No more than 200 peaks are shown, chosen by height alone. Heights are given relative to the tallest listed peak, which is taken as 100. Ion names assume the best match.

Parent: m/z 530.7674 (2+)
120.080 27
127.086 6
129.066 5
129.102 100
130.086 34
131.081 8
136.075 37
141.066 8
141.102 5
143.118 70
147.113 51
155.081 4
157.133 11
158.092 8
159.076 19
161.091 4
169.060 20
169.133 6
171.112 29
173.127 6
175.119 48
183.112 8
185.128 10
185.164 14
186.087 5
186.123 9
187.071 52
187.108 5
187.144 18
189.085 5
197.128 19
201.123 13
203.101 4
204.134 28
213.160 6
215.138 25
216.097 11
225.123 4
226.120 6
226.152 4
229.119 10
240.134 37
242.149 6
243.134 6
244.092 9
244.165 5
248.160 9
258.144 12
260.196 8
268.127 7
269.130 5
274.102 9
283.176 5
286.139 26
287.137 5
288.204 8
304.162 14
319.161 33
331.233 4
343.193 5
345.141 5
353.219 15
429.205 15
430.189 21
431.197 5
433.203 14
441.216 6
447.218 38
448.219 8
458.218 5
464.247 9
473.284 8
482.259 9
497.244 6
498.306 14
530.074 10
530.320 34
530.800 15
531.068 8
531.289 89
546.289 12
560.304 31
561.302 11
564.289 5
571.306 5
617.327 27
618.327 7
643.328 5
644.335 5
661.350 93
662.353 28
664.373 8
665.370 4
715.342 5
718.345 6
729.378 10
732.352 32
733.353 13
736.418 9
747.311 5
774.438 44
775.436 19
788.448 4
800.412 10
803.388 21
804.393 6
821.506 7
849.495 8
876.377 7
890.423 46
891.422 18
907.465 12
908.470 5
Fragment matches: 175.12 [y1]; 304.16 [y2]; 433.20 [y3]; 546.29 [y4]; 617.33 [y5]; 732.35 [y6]; 803.39 [y7]; 890.42 [y8]; 171.11 [b2]; 258.14 [b3]; 158.09 [y1-NH3]; 287.14 [y2-NH3]; 240.13 [b3-H2O]; 143.12 [a2]; 274.10 [internal SAD]; 345.14 [internal SADA]; 618.33 [y5 13C]; 733.35 [y6 13C]; 804.39 [y7 13C]; 891.42 [y8 13C]
Peptide candidates:
  GLSADAIEER: confident
PTMs: none
Molecular formula: C43H73N13O18
Calculated mass: 1059.5197 Da
Mass error: +0.6 ppm
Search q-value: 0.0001

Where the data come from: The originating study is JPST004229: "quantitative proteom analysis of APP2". Source organism: Arabidopsis thaliana. Proteins were subjected to digestion with trypsin. Spectra were recorded on Orbitrap Exploris 480 using HCD fragmentation.